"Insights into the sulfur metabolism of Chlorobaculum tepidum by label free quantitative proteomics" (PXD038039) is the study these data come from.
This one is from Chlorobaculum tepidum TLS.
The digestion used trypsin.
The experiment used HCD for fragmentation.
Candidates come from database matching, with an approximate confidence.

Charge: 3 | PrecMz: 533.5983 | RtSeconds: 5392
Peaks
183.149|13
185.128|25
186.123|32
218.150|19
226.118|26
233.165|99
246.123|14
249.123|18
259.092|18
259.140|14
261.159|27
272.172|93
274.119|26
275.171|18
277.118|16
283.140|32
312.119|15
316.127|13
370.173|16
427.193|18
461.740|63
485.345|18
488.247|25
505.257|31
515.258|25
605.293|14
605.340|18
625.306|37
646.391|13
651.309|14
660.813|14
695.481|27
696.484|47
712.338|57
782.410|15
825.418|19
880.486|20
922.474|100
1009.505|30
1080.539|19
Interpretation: LFEEASPLSHSEPR
Assignment confidence: 0.99
Modified residues: none
Chemical formula: C70H107N19O24
Precursor error: -0.4 ppm
Intensity explained: 60%
Backbone bonds with an ion: 10 of 13
Organism: Chlorobaculum tepidum
Observed mass: 1597.773 Da
Residues the ladder does not order: L1-F2, S11-E12, P13-R14
Peak annotations: 233.165 -> a2, 249.123 -> internal-FE-CO, 259.092 -> internal-EE, 261.159 -> b2, 272.172 -> y2, 277.118 -> internal-FE, 461.740 -> y8++, 488.247 -> y4, 505.257 -> y9++, 605.293 -> y11++, 625.306 -> y5, 651.309 -> internal-PLSHSE, 660.813 -> y12-H2O++, 712.338 -> y6, 825.418 -> y7, 922.474 -> y8, 1009.505 -> y9, 1080.539 -> y10